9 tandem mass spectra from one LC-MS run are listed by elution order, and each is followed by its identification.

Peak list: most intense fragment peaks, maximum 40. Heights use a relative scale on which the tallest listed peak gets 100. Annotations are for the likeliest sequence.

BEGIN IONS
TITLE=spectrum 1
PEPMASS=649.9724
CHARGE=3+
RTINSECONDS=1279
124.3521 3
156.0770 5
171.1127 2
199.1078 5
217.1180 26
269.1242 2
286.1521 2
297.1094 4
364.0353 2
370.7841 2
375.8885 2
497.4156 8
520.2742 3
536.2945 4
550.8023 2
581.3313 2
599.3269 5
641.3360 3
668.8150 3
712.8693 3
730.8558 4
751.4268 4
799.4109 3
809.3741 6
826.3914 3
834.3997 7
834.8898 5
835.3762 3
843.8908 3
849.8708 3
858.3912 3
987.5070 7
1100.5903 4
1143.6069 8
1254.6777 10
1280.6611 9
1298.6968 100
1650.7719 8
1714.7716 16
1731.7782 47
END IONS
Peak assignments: b14+ at 1731.7782, y2+ at 217.1180, b14-NH3+ at 1714.7716, b13++ at 809.3741, y2-H2O+ at 199.1078, b4+ at 536.2945, b6+ at 751.4268, b2+ at 286.1521, b2-NH3+ at 269.1242
Rank 1: ERHLSKM(ox)QQNGYENPT (prob. 0.90)
Mods: oxidation on M7
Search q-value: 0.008
Protein: Amyloid-beta precursor protein (APP, P05067)

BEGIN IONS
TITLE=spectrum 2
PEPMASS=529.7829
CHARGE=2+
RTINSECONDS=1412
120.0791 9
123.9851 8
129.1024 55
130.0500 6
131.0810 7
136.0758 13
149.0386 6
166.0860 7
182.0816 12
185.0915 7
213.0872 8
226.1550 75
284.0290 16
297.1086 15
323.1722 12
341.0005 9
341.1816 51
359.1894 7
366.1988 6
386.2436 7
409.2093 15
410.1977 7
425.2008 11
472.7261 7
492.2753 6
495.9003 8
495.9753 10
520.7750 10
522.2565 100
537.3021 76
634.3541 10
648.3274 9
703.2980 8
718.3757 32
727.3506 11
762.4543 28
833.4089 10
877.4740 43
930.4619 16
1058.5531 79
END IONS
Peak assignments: y4+ at 522.2565, parent+ at 1058.5531, b5+ at 537.3021, b2+ at 226.1550, b3+ at 341.1816, b8+ at 877.4740, y6+ at 718.3757, b7+ at 762.4543, y8+ at 930.4619, int(PDPV) at 409.2093, y2+ at 297.1086, immonium Y at 136.0758, y1+ at 182.0816, b3-H2O+ at 323.1722, y3+ at 425.2008, b6+ at 634.3541, y7+ at 833.4089, parent-H2O++ at 520.7750, int(PD) at 213.0872, int(PD-CO) at 185.0915
Rank 1: KPDPVPKDY (prob. 0.99)
Mods: none
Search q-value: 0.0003
Protein: Histone-lysine N-methyltransferase 2C (KMT2C, Q8NEZ4)

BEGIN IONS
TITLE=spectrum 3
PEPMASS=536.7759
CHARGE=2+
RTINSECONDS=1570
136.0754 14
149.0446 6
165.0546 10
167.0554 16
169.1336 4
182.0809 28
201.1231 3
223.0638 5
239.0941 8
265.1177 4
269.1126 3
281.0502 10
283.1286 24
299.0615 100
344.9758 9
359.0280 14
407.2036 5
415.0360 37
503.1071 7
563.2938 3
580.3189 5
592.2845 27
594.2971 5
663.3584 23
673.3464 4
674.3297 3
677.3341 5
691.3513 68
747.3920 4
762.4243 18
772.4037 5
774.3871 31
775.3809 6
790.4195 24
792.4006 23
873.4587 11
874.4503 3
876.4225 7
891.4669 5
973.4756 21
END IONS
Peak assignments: b7+ at 691.3513, y1+ at 182.0809, int(PATHGQ) at 592.2845, y2+ at 283.1286, b8+ at 790.4195, a7+ at 663.3584, y9+ at 973.4756, a8+ at 762.4243, immonium Y at 136.0754, b9-H2O+ at 873.4587, y8+ at 876.4225, b9+ at 891.4669, b8-H2O+ at 772.4037, int(PATH) at 407.2036, a2+ at 169.1336, b7-H2O+ at 673.3464, y2-H2O+ at 265.1177, b7-NH3+ at 674.3297, b6+ at 563.2938
Rank 1: VPATHGQVTY (prob. 0.99)
Mods: none
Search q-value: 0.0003
Protein: Transcription factor SOX-9 (SOX9, P48436)

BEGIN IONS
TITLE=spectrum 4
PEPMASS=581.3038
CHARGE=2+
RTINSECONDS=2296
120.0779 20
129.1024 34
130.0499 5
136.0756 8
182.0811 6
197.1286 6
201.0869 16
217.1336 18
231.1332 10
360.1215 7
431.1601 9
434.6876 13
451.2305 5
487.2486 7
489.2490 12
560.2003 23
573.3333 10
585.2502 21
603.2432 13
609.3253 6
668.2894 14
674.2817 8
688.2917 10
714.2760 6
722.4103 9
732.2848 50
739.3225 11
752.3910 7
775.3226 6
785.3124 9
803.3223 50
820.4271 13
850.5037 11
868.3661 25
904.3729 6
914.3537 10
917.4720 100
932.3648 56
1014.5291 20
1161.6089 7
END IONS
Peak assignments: y8+ at 917.4720, y9+ at 1014.5291, immonium F at 120.0779, a2+ at 217.1336, y7+ at 820.4271, int(EQKT) at 487.2486
Rank 1: FPPPEQKTAF (prob. 0.90)
Mods: none
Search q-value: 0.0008
Protein: SR-related and CTD-associated factor 4 (SCAF4, O95104)

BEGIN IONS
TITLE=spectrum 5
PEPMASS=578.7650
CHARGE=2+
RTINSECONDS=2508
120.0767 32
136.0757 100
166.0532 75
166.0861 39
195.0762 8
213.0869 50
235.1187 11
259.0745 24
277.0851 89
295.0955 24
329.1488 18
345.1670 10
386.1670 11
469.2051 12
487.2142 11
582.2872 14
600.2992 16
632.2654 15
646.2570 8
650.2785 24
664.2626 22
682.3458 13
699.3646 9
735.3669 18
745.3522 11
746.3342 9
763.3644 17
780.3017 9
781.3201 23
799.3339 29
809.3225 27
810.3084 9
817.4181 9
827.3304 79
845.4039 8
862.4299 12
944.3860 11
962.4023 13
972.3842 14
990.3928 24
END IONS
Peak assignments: immonium Y at 136.0757, y2-H2O+ at 277.0851, y1+ at 166.0532, b6+ at 650.2785, y2+ at 295.0955, a7+ at 735.3669, b7+ at 763.3644, int(PSSNTL) at 600.2992, b6-H2O+ at 632.2654, b8+ at 862.4299, b7-H2O+ at 745.3522, int(PSSN) at 386.1670, int(PSSNT) at 487.2142, b7-NH3+ at 746.3342, b8-NH3+ at 845.4039
Rank 1: YPSSNTLVEM(ox) (prob. 0.90)
Mods: oxidation on M10
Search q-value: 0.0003
Protein: Serine/threonine-protein kinase TBK1 (TBK1, Q9UHD2)

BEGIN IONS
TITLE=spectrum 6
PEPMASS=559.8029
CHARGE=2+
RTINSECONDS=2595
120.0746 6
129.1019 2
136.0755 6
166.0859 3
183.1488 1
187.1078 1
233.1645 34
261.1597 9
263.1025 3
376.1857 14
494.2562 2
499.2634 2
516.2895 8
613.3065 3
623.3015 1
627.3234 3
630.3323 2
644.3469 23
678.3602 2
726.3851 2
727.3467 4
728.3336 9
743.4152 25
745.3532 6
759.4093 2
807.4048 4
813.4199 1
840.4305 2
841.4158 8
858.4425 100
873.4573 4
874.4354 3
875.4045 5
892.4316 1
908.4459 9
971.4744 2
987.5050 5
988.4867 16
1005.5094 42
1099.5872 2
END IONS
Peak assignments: y7+ at 858.4425, y8+ at 1005.5094, a2+ at 233.1645, y6+ at 743.4152, y5+ at 644.3469, y8-NH3+ at 988.4867, b3+ at 376.1857, b2+ at 261.1597, y7-NH3+ at 841.4158, y4+ at 516.2895, b8+ at 987.5050, b7+ at 873.4573, y5-NH3+ at 627.3234, int(FD) at 263.1025, y4-NH3+ at 499.2634, b6+ at 759.4093, b8++ at 494.2562, y7-H2O+ at 840.4305, y6-NH3+ at 726.3851
Rank 1: LFDVQRNNI (prob. 0.99)
Mods: none
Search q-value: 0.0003
Protein: ATP synthase peripheral stalk subunit b, mitochondrial (ATP5PB, P24539)

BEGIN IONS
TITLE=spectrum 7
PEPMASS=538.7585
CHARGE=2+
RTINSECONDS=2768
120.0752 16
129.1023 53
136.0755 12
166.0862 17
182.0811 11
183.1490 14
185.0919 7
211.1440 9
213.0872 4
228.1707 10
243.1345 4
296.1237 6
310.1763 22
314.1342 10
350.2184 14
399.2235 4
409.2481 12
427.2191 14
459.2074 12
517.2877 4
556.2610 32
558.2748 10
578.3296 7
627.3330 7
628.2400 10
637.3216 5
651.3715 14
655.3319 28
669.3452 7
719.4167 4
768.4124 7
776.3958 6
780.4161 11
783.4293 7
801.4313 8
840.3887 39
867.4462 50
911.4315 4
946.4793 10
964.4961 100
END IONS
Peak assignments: b7+ at 840.3887, y1+ at 166.0862, b3+ at 350.2184, b5+ at 578.3296, b7-CH4SO+ at 776.3958, b8+ at 911.4315
Rank 1: IVHIDM(ox)DAF (prob. 0.90)
Mods: oxidation on M6
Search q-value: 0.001
Protein: DNA polymerase kappa (POLK, Q9UBT6)
Probable second peptide in the scan: LPSEIEVKY, charge 2, m/z 539.30; its peaks: y1+ at 182.0811, b2+ at 211.1440, y2+ at 310.1763, b4+ at 427.2191, y5+ at 651.3715, b6+ at 669.3452, b7+ at 768.4124, y6+ at 780.4161, y7+ at 867.4462, y8+ at 964.4961

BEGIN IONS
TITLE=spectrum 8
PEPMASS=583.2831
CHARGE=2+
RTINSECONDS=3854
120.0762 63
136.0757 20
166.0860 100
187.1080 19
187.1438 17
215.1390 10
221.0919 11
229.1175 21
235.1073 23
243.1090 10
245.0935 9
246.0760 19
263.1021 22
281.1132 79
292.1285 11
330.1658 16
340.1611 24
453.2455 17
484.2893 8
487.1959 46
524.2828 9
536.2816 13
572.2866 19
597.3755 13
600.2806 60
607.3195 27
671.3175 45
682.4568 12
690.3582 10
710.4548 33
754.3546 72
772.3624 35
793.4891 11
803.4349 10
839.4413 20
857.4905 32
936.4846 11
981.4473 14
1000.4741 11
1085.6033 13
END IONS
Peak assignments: y1+ at 166.0860, y2+ at 281.1132, b7-H2O+ at 754.3546, b5+ at 600.2806, b4+ at 487.1959, b6+ at 671.3175, b7+ at 772.3624, b6-CH4SO+ at 607.3195, int(PNQ) at 340.1611, y2-H2O+ at 263.1021, int(LD) at 229.1175, a5+ at 572.2866, int(TL-CO) at 187.1438, int(PNQI) at 453.2455, int(TLD) at 330.1658, b5-CH4SO+ at 536.2816, b9+ at 1000.4741, int(NQ) at 243.1090, int(TL) at 215.1390, int(PNQIA) at 524.2828, b2+ at 245.0935
Rank 1: M(ox)PNQIATLDF (prob. 0.99)
Mods: oxidation on M1
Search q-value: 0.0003
Protein: RNA helicase aquarius (AQR, O60306)
Probable second peptide in the scan: DVIRLIM(ox)QY, charge 2, m/z 583.82; its peaks: b4+ at 484.2893, b6+ at 710.4548, y6+ at 839.4413, b7+ at 857.4905

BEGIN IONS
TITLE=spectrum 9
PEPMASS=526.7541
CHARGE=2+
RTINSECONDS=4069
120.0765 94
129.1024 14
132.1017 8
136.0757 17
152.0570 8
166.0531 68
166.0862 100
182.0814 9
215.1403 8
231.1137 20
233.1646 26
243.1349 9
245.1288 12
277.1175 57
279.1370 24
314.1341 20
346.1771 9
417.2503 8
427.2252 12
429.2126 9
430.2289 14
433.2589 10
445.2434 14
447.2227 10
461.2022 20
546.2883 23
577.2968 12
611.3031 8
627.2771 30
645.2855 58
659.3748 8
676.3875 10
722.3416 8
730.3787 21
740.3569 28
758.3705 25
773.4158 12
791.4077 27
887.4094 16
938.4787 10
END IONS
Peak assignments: y1+ at 166.0862, b6+ at 645.2855, y2-H2O+ at 277.1175, b6-H2O+ at 627.2771, b7-H2O+ at 740.3569, b7+ at 758.3705, a7+ at 730.3787, b4+ at 461.2022, int(PES) at 314.1341, b8+ at 887.4094, b2+ at 245.1288, a3+ at 346.1771, int(PESPSI) at 611.3031
Rank 1: FPESPSIEF (prob. 0.98)
Mods: none
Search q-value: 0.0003
Protein: Schlafen family member 13 (SLFN13, Q68D06)

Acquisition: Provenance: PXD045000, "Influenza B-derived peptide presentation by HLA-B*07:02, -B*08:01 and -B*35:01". Organism(s): Homo sapiens. Sample conditions: strain: C1R.B*35:01; material: B-lymphoblastoid cells; genotype: transfected with HLA-B*35:01; treatment: uninfected; extract: HLA class I peptides immunopurified with W6/32 antibody; fraction: pool 8. Enzyme: none (no digestion step). Instrument: Q Exactive.